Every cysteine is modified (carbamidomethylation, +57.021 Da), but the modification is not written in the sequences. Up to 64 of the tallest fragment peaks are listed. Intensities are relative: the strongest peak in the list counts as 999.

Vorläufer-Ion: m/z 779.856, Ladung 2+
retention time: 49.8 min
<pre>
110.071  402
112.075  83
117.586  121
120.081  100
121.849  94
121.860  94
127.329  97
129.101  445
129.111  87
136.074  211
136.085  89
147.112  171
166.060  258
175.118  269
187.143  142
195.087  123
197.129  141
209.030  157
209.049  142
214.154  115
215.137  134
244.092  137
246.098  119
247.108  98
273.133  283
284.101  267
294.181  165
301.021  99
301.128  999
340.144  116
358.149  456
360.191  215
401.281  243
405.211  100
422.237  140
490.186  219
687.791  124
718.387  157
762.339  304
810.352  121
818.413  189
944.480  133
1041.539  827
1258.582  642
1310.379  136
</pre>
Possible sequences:
#1 YHGCPPEAMDLIR (0.99)
Matched intensity: 49%; Bond coverage: 7 of 12; Measured neutral mass: 1557.697 Da; Stretches of unproven order: Y1-H2, P6-E7, A8-D10
Fragment ions:
<pre>
110.071  402 (immonium H)
112.075  83 (unassigned)
117.586  121 (unassigned)
120.081  100 (unassigned)
121.849  94 (unassigned)
121.860  94 (unassigned)
127.329  97 (unassigned)
129.101  445 (unassigned)
129.111  87 (unassigned)
136.074  211 (immonium Y)
136.085  89 (unassigned)
147.112  171 (unassigned)
166.060  258 (unassigned)
175.118  269 (y1)
187.143  142 (unassigned)
195.087  123 (internal HG)
197.129  141 (unassigned)
209.030  157 (unassigned)
209.049  142 (unassigned)
214.154  115 (unassigned)
215.137  134 (unassigned)
244.092  137 (unassigned)
246.098  119 (unassigned)
247.108  98 (unassigned)
273.133  283 (a2)
284.101  267 (unassigned)
294.181  165 (unassigned)
301.021  99 (unassigned)
301.128  999 (b2)
340.144  116 (unassigned)
358.149  456 (b3)
360.191  215 (unassigned)
401.281  243 (y3)
405.211  100 (unassigned)
422.237  140 (unassigned)
490.186  219 (unassigned)
687.791  124 (unassigned)
718.387  157 (y6)
762.339  304 (unassigned)
810.352  121 (unassigned)
818.413  189 (unassigned)
944.480  133 (y8)
1041.539  827 (y9)
1258.582  642 (y11)
1310.379  136 (unassigned)
</pre>

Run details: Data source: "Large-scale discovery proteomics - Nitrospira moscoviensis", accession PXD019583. Taxonomy: Nitrospira moscoviensis. Sample conditions: run type: fraction series; strain: M-1; genome: NZ_CP011801.1; material: cells; medium: NOB mineral salts medium with nitrite; setting: membrane bioreactor, steady state; extract: soluble protein fraction, high pH reversed-phase fractionated; fraction: high pH fraction 4. Digestion was done with trypsin. Measured on Q Exactive.